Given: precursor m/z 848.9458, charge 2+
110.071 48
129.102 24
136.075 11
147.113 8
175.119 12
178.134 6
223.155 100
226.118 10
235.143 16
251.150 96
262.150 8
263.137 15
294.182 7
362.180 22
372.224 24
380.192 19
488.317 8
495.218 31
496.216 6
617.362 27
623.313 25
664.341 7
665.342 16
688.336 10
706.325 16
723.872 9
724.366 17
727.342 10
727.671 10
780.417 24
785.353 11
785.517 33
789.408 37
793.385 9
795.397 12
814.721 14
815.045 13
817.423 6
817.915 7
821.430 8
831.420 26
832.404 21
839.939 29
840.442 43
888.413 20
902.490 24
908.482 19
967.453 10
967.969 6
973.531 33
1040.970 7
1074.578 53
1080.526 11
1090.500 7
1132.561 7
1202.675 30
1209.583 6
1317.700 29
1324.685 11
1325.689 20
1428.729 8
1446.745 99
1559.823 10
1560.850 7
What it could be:
1. HIEDKTALGDELISR (prob. 0.99)
Modified residues: none
Chemical formula: C72H121N21O26
Error: -1.2 ppm
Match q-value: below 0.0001
Fragment ions: immonium H = 110.071 | y1 = 175.119 | a2 = 223.155 | b2 = 251.150 | y2 = 262.150 | b3-H2O = 362.180 | b3 = 380.192 | y4 = 488.317 | b4 = 495.218 | y5 = 617.362 | b5 = 623.313 | y13^2 = 723.872 | b6 = 724.366 | y14^2 = 780.417 | y7 = 789.408 | b7 = 795.397 | p-H2O^2 = 839.939 | p-H2O^2 M+1 = 840.442 | y8 = 902.490 | b8 = 908.482 | y9 = 973.531 | y10 = 1074.578 | b10 = 1080.526 | y11 = 1202.675 | b11 = 1209.583 | y12 = 1317.700 | y13-H2O = 1428.729 | y13 = 1446.745 | y14 = 1559.823

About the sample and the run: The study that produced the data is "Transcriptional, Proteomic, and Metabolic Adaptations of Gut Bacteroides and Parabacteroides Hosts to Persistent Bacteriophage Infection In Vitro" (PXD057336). The digestion used trypsin. For these measurements the instrument was Orbitrap Exploris 480 and fragmentation was done by HCD.